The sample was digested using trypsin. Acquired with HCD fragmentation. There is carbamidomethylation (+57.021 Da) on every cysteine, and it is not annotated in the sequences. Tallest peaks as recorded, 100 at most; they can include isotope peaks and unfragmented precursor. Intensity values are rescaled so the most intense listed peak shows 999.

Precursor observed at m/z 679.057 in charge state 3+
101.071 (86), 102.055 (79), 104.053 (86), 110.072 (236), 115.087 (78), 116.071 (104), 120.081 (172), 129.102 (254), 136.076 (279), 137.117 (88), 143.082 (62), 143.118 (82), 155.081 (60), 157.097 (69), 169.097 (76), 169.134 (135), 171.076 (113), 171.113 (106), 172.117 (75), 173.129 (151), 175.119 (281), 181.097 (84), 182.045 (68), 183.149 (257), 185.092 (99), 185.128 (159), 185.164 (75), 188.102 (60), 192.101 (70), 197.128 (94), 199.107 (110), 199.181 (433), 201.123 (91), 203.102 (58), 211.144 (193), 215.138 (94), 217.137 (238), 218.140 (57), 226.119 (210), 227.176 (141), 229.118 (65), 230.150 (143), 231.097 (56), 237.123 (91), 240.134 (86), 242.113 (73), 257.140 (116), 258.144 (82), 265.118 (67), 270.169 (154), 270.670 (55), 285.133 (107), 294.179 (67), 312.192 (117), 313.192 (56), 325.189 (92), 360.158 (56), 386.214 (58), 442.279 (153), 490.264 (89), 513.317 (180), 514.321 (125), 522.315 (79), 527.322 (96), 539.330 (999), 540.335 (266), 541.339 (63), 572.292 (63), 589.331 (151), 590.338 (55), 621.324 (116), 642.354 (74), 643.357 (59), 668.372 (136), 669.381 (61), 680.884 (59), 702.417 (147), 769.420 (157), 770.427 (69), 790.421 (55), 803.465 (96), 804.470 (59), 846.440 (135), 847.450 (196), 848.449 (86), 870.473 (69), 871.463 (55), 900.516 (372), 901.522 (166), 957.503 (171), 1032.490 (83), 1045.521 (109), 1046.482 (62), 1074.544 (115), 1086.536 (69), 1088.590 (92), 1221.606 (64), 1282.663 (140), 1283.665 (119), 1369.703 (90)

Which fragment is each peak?
102.06 (immonium E), 175.12 (y1), 199.18 (a2), 227.18 (b2), 270.17 (y5++), 270.67 (y5++ iso1), 294.18 (internal PLT-H2O), 312.19 (internal PLT), 442.28 (y4), 527.32 (internal PLTKS), 539.33 (y5), 540.34 (y5 iso1), 541.34 (y5 iso2), 668.37 (y6), 669.38 (y6 iso1), 769.42 (y7), 770.43 (y7 iso1), 870.47 (y8), 957.50 (y9), 1086.54 (y10), 1282.66 (y12), 1283.67 (y12 iso1), 1369.70 (y13)

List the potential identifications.
LLPLTKSPVESTTEPPAVR, firm, 99%

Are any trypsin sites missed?
No cut occurred after K6, so the count is 1.

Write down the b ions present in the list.
b2.